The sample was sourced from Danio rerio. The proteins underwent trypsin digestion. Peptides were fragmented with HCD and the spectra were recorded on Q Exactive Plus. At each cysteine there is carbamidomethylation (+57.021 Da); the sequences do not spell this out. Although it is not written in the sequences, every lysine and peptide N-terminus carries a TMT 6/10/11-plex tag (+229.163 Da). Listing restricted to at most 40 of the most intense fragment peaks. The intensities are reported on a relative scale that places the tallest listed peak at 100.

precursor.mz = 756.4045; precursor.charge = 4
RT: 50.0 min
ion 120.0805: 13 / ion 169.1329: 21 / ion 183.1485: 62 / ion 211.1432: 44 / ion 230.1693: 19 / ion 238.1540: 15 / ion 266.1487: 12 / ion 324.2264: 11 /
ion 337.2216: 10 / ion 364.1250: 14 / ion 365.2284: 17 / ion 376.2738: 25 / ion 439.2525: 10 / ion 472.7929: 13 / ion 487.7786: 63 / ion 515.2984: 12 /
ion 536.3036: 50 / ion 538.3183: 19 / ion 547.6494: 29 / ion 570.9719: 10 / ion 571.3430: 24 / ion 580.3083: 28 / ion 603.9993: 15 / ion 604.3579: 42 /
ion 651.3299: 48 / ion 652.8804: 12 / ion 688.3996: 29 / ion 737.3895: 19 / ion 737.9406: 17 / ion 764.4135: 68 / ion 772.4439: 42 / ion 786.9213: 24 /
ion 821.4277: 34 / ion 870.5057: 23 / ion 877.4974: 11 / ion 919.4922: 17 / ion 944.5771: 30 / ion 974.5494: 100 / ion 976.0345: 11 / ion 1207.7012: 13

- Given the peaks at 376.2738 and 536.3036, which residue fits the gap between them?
  The gap is 160.0298, which matches cysteine (C) with carbamidomethylation, residue mass 160.0306.

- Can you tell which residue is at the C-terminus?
  K, that is, lysine.

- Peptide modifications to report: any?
  Yes, as follows: phosphorylation on S7 and phosphorylation on S11.

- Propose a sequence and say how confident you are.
  * VKEEPPS[+79.9663]PAVS[+79.9663]PVIPILDCK [near certain]

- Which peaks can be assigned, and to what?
  974.5494 y6
764.4135 y4
487.7786 y6(2+)
183.1485 int IP-CO
536.3036 y2
651.3299 y3
211.1432 int IP
604.3579 b7-H3PO4(2+)
821.4277 b11-H3PO4(2+)
944.5771 b4
688.3996 b9-H3PO4(2+)
376.2738 y1
786.9213 b10(2+)
230.1693 tag ion
737.3895 b9(2+)
737.9406 b10-H3PO4(2+)
919.4922 b13-H3PO4(2+)
364.1250 int VS[+79.9663]P
472.7929 b4(2+)
1207.7012 b7-H3PO4
652.8804 b8-H3PO4(2+)
976.0345 b14-H3PO4(2+)
324.2264 int IPI
877.4974 y5
439.2525 y5(2+)

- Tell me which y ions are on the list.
  y1, y2, y3, y4, y5 and y6.

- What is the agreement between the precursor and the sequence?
  Calculated m/z: 756.4041; error: +0.6 ppm.

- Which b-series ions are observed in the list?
  b4, b9 and b10.

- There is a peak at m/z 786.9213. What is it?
  m/z 786.9213 is due to b10(2+), that is, the first 10 residues (VKEEPPSPAV), charge 2+.